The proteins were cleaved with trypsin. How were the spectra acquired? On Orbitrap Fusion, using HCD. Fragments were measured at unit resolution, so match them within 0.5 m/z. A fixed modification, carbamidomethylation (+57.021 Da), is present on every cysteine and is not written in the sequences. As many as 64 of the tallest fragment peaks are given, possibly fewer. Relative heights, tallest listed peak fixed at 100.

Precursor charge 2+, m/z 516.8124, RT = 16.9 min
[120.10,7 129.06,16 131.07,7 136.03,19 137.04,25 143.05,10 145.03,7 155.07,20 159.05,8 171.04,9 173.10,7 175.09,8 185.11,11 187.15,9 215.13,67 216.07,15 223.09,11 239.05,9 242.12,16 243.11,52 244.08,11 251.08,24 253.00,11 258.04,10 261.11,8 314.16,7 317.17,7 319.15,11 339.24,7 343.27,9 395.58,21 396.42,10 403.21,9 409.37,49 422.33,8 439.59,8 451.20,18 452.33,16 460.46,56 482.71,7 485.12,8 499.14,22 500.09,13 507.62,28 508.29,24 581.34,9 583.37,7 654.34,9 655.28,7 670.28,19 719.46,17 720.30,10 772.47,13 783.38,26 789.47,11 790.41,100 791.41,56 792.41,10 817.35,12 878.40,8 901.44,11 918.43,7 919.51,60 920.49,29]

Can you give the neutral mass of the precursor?
The neutral mass is 1031.610 Da, from (m/z − 1.00728) × 2.

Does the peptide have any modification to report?
Yes: a heavy SILAC label on R5 and a heavy SILAC label on K9.

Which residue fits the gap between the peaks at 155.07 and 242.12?
Difference 87.05, in line with serine (S) (residue mass 87.03).

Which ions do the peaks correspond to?
155.07 = y1 | 242.12 = y2 | 719.46 = y6 | 790.41 = y7 | 919.51 = y8 | 460.46 = y8^2 | 243.11 = b2 | 314.16 = b3 | 581.34 = b5 | 878.40 = b8 | 137.04 = y1-H2O | 772.47 = y7-H2O | 215.13 = a2 | 720.30 = y6+i | 920.49 = y8+i

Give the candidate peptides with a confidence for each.
IEATR[Label:13C(6)15N(4)]PLSK[Label:13C(6)15N(2)]
Confidence: confident

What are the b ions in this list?
b2, b3, b5 and b8.